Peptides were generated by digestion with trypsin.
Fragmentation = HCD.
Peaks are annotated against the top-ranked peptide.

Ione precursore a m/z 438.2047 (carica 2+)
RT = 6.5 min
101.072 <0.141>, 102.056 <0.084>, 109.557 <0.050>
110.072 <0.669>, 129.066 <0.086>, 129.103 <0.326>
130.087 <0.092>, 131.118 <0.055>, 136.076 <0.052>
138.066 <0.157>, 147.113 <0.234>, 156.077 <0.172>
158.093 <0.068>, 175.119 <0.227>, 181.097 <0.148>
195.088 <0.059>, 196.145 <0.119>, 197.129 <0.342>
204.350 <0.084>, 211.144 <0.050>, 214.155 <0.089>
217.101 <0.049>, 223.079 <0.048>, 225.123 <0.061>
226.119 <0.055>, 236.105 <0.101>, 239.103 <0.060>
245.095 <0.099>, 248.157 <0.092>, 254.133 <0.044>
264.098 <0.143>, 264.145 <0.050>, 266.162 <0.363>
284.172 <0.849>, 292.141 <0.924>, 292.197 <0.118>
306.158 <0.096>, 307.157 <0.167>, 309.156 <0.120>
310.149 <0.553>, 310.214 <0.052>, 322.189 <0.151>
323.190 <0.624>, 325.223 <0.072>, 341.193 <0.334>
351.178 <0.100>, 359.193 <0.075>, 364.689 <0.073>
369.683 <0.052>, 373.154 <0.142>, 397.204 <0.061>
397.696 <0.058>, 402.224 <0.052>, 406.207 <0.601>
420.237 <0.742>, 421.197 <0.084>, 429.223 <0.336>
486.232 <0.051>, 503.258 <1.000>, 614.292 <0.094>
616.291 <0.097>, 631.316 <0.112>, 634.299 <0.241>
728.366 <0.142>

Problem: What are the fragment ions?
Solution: 101.07 [Imm-Q], 158.09 [y1-NH3], 175.12 [y1], 181.10 [b2-CH4SO], 217.10 [a2], 245.10 [b2], 307.16 [y6-H2O++], 309.16 [b3-CH4SO], 364.69 [y7++], 373.15 [b3], 406.21 [y4], 486.23 [y5-NH3], 503.26 [y5], 614.29 [y6-NH3], 631.32 [y6], 728.37 [y7]

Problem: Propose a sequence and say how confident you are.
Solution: M(ox)PQPSSGR
Certainty: confident